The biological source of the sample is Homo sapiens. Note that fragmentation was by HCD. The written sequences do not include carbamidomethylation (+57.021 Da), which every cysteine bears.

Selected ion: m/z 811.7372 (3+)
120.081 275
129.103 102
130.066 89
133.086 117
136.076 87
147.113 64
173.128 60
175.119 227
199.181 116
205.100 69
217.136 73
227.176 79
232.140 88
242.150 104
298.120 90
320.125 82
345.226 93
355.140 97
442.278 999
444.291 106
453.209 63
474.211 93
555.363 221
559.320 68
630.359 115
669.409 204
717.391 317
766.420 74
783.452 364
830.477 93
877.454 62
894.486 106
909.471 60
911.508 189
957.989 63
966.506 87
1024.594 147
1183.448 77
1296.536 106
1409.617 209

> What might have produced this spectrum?
(pyro)-QWGFDDEANHLLLQNNLPAVR (very high, 99%)

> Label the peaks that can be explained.
y1 = 175.119 | y3 = 345.226 | y4 = 442.278 | y5 = 555.363 | y6 = 669.409 | y7 = 783.452 | y8 = 911.508 | y9 = 1024.594 | y17++ = 966.506 | b2 = 298.120 | b3 = 355.140 | b10 = 1183.448 | b11 = 1296.536 | b12 = 1409.617 | y7-NH3 = 766.420 | y8-NH3 = 894.486 | y17-NH3++ = 957.989 | LL-CO internal = 199.181 | GF internal = 205.100 | LL internal = 227.176 | LQ internal = 242.150 | GFD internal = 320.125 | Imm-F = 120.081

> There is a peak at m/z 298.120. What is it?
For m/z 298.120, the assignment is b2: the first 2 residues (QW), charge 1+.

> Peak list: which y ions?
y1, y3, y4, y5, y6, y7, y8, y9 and y17.

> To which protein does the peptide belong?
T-complex protein 1 subunit epsilon (CCT5, P48643), residues 303 to 323.